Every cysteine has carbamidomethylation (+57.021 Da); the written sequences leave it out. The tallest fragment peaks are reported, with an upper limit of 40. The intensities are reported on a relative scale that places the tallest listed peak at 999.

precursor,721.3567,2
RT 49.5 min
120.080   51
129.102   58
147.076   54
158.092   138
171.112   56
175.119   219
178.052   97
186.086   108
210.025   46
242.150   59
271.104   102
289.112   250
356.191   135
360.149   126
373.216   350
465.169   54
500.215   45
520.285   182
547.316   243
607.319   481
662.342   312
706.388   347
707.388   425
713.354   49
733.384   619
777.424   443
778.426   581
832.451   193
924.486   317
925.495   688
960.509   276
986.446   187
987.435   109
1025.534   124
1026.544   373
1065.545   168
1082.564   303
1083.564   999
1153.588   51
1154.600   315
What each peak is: 175.119 y1 +R, 373.216 y3 +PT, 520.285 y4 +F, 607.319 y5 +S, 706.388 y6 +V, 777.424 y7 +A, 924.486 y8 +F, 1025.534 y9 +T, 1082.564 y10 +G, 1153.588 y11 +A, 289.112 b3 +SSN, 360.149 b4 +A, 158.092 y1-NH3, 356.191 y3-NH3, 1065.545 y10-NH3, 271.104 b3-H2O, 500.215 b6-H2O, 147.076 a2, 120.080 imm. F
Likeliest peptide: SSNAGTFAVSFPTR
Match probability: 99%
Modifications: none; Precursor error: -0.6 ppm; Share of listed intensity explained: 40%; Cleavages seen: 10 of 13; Protein: Osmotically inducible protein OsmC (RAM_14980, A0A9R0U868); Taxon: Amycolatopsis mediterranei; Cleavage: one end was not made by the enzyme; Residues the ladder does not order: S1-N3, P12-T13

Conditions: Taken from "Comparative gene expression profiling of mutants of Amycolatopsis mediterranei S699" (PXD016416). Sample source (organism): Amycolatopsis mediterranei S699. Sample details: material: cells. Digest: trypsin. Data were collected on Q Exactive.